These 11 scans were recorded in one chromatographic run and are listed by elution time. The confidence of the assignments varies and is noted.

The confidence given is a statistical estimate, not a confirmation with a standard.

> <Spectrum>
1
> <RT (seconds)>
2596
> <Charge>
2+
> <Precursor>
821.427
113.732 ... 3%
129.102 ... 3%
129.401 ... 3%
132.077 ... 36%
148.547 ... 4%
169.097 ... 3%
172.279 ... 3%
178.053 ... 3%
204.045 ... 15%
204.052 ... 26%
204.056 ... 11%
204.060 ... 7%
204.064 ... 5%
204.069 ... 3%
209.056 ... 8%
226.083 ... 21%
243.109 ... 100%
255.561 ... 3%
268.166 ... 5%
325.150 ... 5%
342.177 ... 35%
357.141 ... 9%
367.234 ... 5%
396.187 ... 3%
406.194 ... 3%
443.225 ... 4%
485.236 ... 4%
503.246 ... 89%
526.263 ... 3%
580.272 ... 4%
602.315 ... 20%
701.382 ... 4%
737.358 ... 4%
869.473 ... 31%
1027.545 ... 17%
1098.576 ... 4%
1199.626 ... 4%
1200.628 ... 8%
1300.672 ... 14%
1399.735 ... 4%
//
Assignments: 406.194 [y4], 503.246 [y5], 602.315 [y6], 701.382 [y7], 869.473 [y9], 1027.545 [y11], 1098.576 [y12], 1199.626 [y13], 1300.672 [y14], 1399.735 [y15], 243.109 [b2], 342.177 [b3], 443.225 [b4], 129.102 [y1-H2O], 485.236 [y5-H2O], 226.083 [b2-NH3], 325.150 [b3-NH3], 526.263 [b5-H2O], 169.097 [int(AP)], 268.166 [int(PAV)], 357.141 [int(PSGD)], 367.234 [int(PAVV)]
Match: NQVTTASAPAVVPSGDK, more likely than not

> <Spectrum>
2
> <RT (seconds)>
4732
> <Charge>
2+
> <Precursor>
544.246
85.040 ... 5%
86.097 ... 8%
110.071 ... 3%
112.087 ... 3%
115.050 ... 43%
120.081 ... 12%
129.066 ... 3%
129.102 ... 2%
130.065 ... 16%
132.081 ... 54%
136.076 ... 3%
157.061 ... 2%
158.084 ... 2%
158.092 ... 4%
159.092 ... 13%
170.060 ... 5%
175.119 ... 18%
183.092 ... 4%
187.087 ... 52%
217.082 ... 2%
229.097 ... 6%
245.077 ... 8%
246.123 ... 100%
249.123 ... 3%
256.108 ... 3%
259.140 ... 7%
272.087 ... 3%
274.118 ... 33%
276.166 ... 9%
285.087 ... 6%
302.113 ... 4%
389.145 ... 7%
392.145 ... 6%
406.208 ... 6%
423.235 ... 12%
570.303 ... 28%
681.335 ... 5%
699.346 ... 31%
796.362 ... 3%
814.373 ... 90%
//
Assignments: -
Match: unknown

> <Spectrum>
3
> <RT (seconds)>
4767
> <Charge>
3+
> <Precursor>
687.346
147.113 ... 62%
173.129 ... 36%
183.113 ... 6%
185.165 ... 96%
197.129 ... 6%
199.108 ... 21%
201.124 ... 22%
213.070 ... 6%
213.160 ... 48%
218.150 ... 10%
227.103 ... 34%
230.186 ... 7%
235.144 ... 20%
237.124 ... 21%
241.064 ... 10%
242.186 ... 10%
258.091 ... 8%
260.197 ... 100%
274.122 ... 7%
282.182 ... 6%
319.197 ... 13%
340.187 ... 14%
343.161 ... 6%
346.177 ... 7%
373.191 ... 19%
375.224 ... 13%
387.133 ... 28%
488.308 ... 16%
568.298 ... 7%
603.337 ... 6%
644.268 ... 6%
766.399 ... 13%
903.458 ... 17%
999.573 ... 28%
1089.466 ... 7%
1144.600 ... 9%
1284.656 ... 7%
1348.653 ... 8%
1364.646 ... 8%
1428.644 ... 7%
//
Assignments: 147.113 [y1], 260.197 [y2], 375.224 [y3], 488.308 [y4], 603.337 [y5], 766.399 [y6], 903.458 [y7], 1144.600 [y9], 1348.653 [y11], 213.160 [b2], 373.191 [b3], 242.186 [y2-H2O], 1284.656 [y11-CH4SO], 185.165 [a2], 199.108 [int(PE-CO)], 227.103 [int(PE)], 258.091 [int(C(+57.02)P)], 274.122 [int(LC(+57.02))], 340.187 [int(PEL)], 387.133 [int(C(+57.02)PE)]
Match: VLC(+57.02)PELGM(+15.99)LQHYDIN(+0.98)LK, almost certain

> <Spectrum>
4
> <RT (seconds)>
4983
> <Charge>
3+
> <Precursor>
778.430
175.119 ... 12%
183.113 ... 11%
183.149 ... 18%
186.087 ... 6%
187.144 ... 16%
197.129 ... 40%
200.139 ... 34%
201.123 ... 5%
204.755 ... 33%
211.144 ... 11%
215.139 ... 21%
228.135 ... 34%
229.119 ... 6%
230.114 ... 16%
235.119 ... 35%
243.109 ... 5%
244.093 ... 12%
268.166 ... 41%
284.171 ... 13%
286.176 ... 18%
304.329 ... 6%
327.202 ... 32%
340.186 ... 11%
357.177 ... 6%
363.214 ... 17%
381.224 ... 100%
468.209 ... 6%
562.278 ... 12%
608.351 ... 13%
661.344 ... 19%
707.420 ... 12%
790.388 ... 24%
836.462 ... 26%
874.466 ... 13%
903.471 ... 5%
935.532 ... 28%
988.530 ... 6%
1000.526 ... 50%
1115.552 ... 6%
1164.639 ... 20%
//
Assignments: 284.171 [y2], 381.224 [y3], 608.351 [y5], 707.420 [y6], 836.462 [y7], 935.532 [y8], 1164.639 [y10], 215.139 [b2], 286.176 [b3], 363.214 [y3-H2O], 197.129 [b2-H2O], 268.166 [b3-H2O], 187.144 [a2], 183.113 [int(VT-H2O)], 183.149 [int(IP-CO)], 186.087 [int(AN)], 200.139 [int(QV-CO)], 201.123 [int(VT)], 211.144 [int(IP)], 228.135 [int(QV)], 229.119 [int(VE)], 230.114 [int(TQ)], 235.119 [int(PH)], 243.109 [int(QN)], 244.093 [int(NE)], 327.202 [int(VNI)], 357.177 [int(NEL)]
Match: ITAIQNELANVTQVEVNIPHK via the M+2 peak, highly likely

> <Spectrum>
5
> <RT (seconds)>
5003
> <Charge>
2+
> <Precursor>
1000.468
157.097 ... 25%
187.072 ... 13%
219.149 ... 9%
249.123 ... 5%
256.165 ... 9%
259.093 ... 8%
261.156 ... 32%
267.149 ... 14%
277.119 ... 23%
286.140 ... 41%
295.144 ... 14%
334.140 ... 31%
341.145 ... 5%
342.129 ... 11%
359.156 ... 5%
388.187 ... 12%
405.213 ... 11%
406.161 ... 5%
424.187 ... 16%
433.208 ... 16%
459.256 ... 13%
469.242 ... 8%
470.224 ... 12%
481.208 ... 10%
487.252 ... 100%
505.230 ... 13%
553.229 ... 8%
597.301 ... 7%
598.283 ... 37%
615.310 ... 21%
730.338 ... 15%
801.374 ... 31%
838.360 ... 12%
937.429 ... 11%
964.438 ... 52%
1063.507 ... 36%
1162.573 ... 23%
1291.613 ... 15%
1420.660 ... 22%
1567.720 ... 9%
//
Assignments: 261.156 [y2], 487.252 [y4], 615.310 [y5], 730.338 [y6], 801.374 [y7], 964.438 [y8], 1063.507 [y9], 1162.573 [y10], 1291.613 [y11], 1420.660 [y12], 1567.720 [y13], 157.097 [b2], 286.140 [b3], 433.208 [b4], 838.360 [b7], 937.429 [b8], 469.242 [y4-H2O], 470.224 [y4-NH3], 597.301 [y5-H2O], 598.283 [y5-NH3], 405.213 [a4], 187.072 [int(GE)], 249.123 [int(EF-CO)], 259.093 [int(EE)], 267.149 [int(FF-CO)], 277.119 [int(EF)], 295.144 [int(FF)], 334.140 [int(GEF)], 341.145 [int(DQP)], 406.161 [int(FEE)], 424.187 [int(EFF)], 481.208 [int(GEFF)], 505.230 [int(FEEV)], 553.229 [int(EFFE)]
Match: VGEFFEEVVYADQPENK, more likely than not

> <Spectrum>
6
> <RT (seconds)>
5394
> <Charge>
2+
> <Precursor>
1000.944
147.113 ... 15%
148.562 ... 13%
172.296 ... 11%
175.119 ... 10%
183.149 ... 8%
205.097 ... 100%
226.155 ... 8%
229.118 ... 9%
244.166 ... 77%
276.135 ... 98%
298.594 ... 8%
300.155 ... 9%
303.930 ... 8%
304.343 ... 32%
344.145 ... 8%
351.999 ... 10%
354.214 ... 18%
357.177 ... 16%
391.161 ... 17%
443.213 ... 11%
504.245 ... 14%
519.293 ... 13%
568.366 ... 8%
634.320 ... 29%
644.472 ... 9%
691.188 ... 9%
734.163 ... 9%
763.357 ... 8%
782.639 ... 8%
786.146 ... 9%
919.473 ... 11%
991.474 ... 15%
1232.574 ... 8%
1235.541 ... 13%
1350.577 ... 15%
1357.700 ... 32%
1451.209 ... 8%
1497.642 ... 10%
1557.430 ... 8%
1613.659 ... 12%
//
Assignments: 147.113 [y1], 244.166 [y2], 519.293 [y4], 634.320 [y5], 763.357 [y6], 991.474 [y8], 1235.541 [y10], 1350.577 [y11], 1497.642 [y12], 205.097 [b2], 276.135 [b3], 504.245 [b5], 226.155 [y2-H2O], 354.214 [y3-H2O], 229.118 [int(LN(+0.98))], 300.155 [int(ALN(+0.98))], 357.177 [int(GALN(+0.98))], 391.161 [int(DFQ)]
Match: FGALN(+0.98)FDDEDLEDFQPK, highly likely

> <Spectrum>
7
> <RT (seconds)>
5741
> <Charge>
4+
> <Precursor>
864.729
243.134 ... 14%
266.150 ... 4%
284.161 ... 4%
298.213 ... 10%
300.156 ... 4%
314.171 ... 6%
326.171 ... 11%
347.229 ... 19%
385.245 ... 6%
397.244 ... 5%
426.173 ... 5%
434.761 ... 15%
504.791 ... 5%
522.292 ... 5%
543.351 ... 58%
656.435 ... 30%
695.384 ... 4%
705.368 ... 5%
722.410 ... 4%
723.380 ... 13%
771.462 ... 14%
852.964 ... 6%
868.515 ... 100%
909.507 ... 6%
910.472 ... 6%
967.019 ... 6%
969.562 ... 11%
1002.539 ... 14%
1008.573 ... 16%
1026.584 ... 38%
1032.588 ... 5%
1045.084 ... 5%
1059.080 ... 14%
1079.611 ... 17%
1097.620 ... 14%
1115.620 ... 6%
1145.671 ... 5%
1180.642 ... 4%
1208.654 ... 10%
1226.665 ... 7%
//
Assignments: -
Match: unidentified

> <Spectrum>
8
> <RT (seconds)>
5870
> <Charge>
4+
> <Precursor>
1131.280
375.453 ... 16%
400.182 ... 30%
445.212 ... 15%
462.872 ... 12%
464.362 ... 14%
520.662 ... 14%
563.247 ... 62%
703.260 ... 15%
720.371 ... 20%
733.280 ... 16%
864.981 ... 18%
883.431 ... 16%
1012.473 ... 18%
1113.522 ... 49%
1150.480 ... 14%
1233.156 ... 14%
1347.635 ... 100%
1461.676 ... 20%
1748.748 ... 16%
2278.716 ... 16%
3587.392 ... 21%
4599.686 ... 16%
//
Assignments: 720.371 [y6], 883.431 [y7], 1012.473 [y8], 1113.522 [y9], 1347.635 [y11], 1461.676 [y12], 400.182 [b4], 563.247 [b5], 445.212 [int(EAMI)]
Match: DVANYKPQMDELEVVHQDVQEAMIFENPHTEYTMEALR via the M+2 peak, about even

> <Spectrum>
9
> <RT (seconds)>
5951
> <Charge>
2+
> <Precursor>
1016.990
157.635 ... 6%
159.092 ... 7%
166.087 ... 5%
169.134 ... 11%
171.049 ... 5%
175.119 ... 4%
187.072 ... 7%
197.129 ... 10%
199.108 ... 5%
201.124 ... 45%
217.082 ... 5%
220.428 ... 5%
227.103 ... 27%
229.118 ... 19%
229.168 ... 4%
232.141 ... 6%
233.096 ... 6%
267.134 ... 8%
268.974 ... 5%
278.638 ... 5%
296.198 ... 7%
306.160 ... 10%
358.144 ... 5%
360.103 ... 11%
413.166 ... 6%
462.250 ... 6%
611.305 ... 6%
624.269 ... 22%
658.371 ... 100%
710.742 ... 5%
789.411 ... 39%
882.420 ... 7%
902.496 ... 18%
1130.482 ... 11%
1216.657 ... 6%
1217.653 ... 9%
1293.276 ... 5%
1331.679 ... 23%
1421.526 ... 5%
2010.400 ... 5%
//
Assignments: 175.119 [y1], 306.160 [y2], 462.250 [y4], 658.371 [y6], 789.411 [y7], 902.496 [y8], 1216.657 [y11], 1331.679 [y12], 229.118 [b2], 1130.482 [b10], 201.124 [a2], 169.134 [int(PV-CO)], 197.129 [int(PV)], 360.103 [int(EDD)], 1217.653 [y11 isotope]
Match: DIEDDIDSNLLMPVGVMR via the M+1 peak, almost certain

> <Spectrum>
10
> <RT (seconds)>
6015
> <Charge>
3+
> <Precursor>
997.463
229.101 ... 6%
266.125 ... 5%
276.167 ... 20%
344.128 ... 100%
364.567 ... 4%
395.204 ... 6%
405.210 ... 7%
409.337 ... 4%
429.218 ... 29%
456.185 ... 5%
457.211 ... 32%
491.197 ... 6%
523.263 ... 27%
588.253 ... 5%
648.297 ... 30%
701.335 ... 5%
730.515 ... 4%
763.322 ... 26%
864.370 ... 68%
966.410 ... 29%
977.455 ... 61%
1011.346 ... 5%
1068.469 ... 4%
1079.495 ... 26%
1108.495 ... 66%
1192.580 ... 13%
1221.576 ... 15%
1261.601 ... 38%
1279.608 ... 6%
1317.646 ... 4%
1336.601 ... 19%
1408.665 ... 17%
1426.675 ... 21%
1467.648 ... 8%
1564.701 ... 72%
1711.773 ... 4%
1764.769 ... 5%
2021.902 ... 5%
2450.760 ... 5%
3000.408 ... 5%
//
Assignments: -
Match: no confident match

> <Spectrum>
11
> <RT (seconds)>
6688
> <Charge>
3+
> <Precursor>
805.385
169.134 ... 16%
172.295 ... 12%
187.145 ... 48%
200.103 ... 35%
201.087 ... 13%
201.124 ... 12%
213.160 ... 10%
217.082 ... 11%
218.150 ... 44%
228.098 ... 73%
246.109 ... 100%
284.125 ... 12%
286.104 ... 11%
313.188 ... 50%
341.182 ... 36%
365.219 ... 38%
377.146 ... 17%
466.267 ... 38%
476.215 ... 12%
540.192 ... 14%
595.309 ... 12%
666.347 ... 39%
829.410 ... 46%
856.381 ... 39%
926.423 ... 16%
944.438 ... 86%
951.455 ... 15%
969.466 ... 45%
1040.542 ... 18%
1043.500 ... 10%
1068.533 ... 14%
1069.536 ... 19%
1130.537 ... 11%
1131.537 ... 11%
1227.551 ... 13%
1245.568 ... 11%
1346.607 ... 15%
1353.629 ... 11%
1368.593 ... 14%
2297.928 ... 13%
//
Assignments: 218.150 [y2], 365.219 [y3], 466.267 [y4], 595.309 [y5], 666.347 [y6], 829.410 [y7], 944.438 [y8], 1043.500 [y9], 1130.537 [y10], 1245.568 [y11], 1346.607 [y12], 246.109 [b3], 856.381 [b8], 969.466 [b9], 1068.533 [b10], 201.124 [y2-NH3], 926.423 [y8-H2O], 1227.551 [y11-H2O], 228.098 [b3-H2O], 341.182 [b4-H2O], 951.455 [b9-H2O], 1353.629 [b13-H2O], 1040.542 [a10], 201.087 [int(AE)], 213.160 [int(VL)], 217.082 [int(TD)], 1131.537 [y10 isotope]
Match: SGTIFDNVLVTDSVDYAETFAK plus a sodium ion in place of a proton (+21.982 Da), site not determined, highly likely

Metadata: Protease for the digest: trypsin. Run on Q Exactive.